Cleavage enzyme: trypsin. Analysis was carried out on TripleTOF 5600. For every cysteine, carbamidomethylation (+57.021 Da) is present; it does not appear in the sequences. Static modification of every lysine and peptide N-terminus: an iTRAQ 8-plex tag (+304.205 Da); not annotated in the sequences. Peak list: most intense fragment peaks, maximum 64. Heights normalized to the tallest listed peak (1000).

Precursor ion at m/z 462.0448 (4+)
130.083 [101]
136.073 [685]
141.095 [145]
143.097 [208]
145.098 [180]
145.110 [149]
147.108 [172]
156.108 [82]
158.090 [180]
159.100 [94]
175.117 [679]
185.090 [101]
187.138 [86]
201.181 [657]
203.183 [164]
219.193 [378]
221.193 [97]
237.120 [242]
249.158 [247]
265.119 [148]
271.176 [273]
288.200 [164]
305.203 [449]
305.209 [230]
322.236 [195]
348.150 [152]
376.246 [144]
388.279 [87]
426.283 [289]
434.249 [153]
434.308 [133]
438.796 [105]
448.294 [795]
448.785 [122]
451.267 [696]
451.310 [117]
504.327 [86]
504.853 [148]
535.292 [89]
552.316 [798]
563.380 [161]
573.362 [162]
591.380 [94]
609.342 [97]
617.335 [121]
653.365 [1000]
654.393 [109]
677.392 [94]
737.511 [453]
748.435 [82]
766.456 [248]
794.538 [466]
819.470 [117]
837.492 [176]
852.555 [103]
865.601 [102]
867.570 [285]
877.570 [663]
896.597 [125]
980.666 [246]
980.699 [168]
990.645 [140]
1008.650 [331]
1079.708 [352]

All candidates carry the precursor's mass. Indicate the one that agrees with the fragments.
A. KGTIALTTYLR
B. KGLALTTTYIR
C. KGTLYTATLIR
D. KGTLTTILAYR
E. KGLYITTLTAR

Answer: A, KGTIALTTYLR.

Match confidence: 0.99
Ions assigned: {"175.12": "y(1)", "288.20": "y(2)", "451.27": "y(3)", "552.32": "y(4)", "653.37": "y(5)", "766.46": "y(6)", "837.49": "y(7)", "737.51": "b(1)", "794.54": "b(2)", "448.29": "b(3)++", "1008.65": "b(4)", "1079.71": "b(5)", "158.09": "y(1)-NH3", "271.18": "y(2)-NH3", "535.29": "y(4)-NH3", "748.44": "y(6)-H2O", "819.47": "y(7)-H2O", "877.57": "b(3)-H2O", "990.65": "b(4)-H2O", "867.57": "a(3)", "265.12": "internal-TY"}